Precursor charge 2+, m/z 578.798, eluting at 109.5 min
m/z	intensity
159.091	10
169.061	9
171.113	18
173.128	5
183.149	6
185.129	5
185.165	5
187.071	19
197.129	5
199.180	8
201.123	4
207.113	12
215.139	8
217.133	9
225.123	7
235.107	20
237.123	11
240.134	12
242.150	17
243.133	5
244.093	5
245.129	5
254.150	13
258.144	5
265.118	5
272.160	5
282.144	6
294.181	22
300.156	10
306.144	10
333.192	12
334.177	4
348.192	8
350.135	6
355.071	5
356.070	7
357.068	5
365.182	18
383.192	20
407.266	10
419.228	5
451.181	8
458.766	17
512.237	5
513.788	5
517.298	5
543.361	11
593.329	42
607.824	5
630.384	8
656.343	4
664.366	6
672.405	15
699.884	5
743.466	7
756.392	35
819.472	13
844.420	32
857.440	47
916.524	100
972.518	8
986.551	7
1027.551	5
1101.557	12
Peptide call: EGITYGEIFK (0.99)
Mods: none
Monoisotopic mass: 1155.5812 Da
Share of listed intensity explained: 31%
Cleavages seen: 7 of 9
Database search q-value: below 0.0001
Source protein: Glycine--tRNA ligase alpha subunit (glyQ, O67081)
Protein positions: 181-190
Taxon: Aquifex aeolicus
Order taken from the database: G6-E7, F9-K10
Annotation:
169.061 b2-H2O
187.071 b2
272.160 a3
282.144 b3-H2O
294.181 y2
300.156 b3
350.135 int(YGE)
383.192 b4-H2O
407.266 y3
451.181 int(TYGE)
593.329 y5
756.392 y6
857.440 y7
1027.551 y9
Apparently also in the isolation window: VAYALIEKPEEGVWK, charge 3, m/z 577.98; its peaks: b2 171.113, y2 333.192, b3 334.177, y7 844.420, y8 972.518, y9 1101.557

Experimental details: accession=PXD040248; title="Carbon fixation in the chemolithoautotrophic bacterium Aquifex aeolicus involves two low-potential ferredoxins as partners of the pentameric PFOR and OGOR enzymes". The sample comes from Aquifex aeolicus. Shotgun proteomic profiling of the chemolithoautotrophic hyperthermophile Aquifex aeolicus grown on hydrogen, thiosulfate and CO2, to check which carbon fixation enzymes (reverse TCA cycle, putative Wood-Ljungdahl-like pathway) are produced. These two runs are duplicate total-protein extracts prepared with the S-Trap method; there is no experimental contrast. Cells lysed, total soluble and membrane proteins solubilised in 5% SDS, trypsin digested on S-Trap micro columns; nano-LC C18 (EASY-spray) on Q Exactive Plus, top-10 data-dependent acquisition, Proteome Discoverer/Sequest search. Experimental condition: strain: VF5; material: cells; medium: SME mineral medium with thiosulfate under H2/CO2; time: late exponential phase; extract: total protein extract (5% SDS), S-Trap digestion. Proteolytic enzyme: trypsin. The data were collected using HCD fragmentation.